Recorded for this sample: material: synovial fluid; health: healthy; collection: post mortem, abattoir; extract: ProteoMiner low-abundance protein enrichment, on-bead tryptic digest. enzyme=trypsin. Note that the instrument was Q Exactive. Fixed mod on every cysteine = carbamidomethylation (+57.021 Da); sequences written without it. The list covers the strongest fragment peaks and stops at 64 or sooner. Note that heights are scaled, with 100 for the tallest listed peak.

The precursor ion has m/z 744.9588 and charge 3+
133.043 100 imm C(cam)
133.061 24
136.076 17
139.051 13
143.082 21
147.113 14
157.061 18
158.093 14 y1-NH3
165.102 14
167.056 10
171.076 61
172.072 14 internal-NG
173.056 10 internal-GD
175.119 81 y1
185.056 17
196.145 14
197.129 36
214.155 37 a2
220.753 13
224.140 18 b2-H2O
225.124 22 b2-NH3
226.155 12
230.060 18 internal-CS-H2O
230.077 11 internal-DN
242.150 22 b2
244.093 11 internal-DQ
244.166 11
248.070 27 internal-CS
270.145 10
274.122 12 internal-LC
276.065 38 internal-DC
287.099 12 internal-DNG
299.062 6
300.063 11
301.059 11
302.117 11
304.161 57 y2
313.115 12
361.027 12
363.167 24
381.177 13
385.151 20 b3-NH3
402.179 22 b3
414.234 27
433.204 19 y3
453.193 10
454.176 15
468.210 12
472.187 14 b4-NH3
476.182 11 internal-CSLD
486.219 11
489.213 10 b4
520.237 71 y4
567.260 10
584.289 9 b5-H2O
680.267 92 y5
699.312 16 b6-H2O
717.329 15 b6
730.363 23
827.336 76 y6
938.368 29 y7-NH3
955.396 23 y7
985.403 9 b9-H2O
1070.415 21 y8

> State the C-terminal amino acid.
R, that is, arginine.

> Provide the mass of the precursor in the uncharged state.
Subtract 1.00728 from the m/z and multiply the result by 3: 2231.855 Da.

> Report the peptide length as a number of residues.
Peptide length = 18 residues.

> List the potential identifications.
QLCSLDNGDCDQFCSEER
Certainty: 0.99

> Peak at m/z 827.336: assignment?
Identity of m/z 827.336: y6 - the last 6 residues (FCSEER), charge 1+.

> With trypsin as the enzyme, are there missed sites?
Missed cleavages: none.